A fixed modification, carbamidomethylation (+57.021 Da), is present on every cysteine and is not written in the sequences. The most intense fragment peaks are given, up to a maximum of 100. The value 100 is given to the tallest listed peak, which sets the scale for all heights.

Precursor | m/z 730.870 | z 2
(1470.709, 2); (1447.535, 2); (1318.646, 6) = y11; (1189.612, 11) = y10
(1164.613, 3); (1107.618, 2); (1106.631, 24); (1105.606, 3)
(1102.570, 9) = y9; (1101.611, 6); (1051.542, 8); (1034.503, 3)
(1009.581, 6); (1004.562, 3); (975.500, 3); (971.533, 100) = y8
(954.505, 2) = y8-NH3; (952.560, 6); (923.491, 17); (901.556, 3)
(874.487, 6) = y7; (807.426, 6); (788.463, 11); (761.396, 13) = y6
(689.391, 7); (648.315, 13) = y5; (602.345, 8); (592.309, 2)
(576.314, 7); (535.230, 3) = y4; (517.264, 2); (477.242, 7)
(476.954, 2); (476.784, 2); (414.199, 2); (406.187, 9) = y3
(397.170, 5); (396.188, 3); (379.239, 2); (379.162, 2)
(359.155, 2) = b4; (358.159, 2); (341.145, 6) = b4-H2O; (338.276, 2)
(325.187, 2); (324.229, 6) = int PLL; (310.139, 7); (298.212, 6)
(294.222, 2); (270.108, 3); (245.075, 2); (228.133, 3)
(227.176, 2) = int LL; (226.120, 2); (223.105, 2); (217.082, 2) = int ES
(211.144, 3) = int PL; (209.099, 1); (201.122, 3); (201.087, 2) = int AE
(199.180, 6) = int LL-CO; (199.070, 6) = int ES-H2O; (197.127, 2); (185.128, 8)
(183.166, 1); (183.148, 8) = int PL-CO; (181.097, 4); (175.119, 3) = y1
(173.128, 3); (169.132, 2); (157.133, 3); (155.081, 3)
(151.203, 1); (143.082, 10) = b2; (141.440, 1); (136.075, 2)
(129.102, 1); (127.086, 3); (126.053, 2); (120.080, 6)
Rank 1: AAESMPLLLECAR
Estimated probability: 0.99
Competing matches: -
Source protein: Importin-5 (IPO5, O00410); Protein positions: 723-735

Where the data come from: The origin of the sample is Homo sapiens. Sample details: strain: HCA2-hTert; material: primary fibroblasts; genotype: wild type; treatment: heavy SILAC labeling (13C6 Arg, 13C6 Lys); time: 2 days of labeling; medium: SILAC MEM with 15% dialyzed FBS; setting: confluent quiescent culture. The spectra were recorded with HCD fragmentation.